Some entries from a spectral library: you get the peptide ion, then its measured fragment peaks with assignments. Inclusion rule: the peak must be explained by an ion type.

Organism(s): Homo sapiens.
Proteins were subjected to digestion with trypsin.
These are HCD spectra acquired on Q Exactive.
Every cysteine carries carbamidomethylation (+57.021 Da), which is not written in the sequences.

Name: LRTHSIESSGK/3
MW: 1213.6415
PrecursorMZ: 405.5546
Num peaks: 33
102.055 10 E immonium
110.071 34 H immonium
129.102 100 y1-H2O+
130.086 50 y1-NH3+
147.113 38 y1+
173.128 47 internal SI-CO
186.124 20 b3++
201.123 10 internal SI
204.134 40 y2+
253.166 17 b2-NH3+
254.653 52 b4++
289.164 35 b5-H2O++
291.166 35 y3+
298.169 79 b5++
345.706 10 b6-H2O++
354.711 13 b6++
378.198 56 y4+
399.551 52 precursor-H2O+++
410.227 16 b7-H2O++
419.232 26 b7++
453.742 23 b8-H2O++
462.748 12 b8++
480.304 15 a4+
489.230 41 y5-H2O+
507.240 86 y5+
508.298 64 b4+
567.334 10 a5+
577.320 33 b5-H2O+
595.330 63 b5+
620.324 28 y6+
680.420 10 a6+
707.354 22 y7+
708.415 12 b6+
Probability correct: 0.99